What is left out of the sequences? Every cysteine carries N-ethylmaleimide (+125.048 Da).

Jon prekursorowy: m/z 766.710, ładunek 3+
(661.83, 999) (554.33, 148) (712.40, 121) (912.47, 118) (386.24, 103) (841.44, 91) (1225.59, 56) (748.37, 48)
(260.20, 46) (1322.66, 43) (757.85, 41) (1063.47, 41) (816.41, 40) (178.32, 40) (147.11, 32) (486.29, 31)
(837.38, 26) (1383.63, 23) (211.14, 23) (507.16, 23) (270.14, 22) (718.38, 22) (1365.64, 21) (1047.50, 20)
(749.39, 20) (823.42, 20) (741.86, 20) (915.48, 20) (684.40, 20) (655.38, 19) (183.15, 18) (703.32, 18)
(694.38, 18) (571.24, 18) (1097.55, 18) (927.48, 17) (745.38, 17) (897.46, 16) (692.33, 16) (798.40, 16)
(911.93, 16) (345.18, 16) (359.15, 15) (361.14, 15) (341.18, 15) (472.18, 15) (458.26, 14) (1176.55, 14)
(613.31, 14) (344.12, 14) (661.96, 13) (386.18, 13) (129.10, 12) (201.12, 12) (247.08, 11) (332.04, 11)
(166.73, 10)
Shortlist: {"LSSAVTDAAVGNDGQAEGTPAPAAK": "99%"}
PTMs: none | Theoretical neutral mass: 2297.1135 Da | Matched intensity: 37% | Protein match: BY PROTMAP: gi|342319566|gb|EGU11513.1| Proteophosphoglycan ppg4 [Rhodotorula glutinis ATCC 204091] (FGENESH: predicted gene_6.22, A0A0K3CBW3) | Precursor neutral mass: 2297.108 Da | Residues the ladder does not order: L1-S2, S3-V5, T6-A8, G11-D13, G14-Q15, P20-A21, P22-A24
Peak labels:
  147.11 y1
  386.24 y4
  554.33 y6
  655.38 y7
  712.40 y8
  841.44 y9
  912.47 y10
  1097.55 y12
  1383.63 y15
  692.33 y15(2+)
  741.86 y16(2+)
  201.12 b2
  458.26 b5
  745.38 b8
  816.41 b9
  915.48 b10
  129.10 y1-H2O
  694.38 y8-H2O
  823.42 y9-H2O
  1365.64 y15-H2O
  911.93 y20-H2O(2+)
  270.14 b3-H2O
  341.18 b4-H2O
  798.40 b9-H2O
  897.46 b10-H2O
  344.12 int. GNDG
  345.18 int. SSAV
  359.15 int. TDAA

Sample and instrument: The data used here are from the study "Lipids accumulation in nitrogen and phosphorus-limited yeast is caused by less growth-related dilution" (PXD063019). Species listed for the study: Yarrowia lipolytica and Rhodotorula toruloides. Recorded for this sample: strain: IFO0880; material: cells; method: label-free data-dependent acquisition, Orbitrap Fusion Lumos. Proteolysis: trypsin. MS2 fragmentation method: HCD.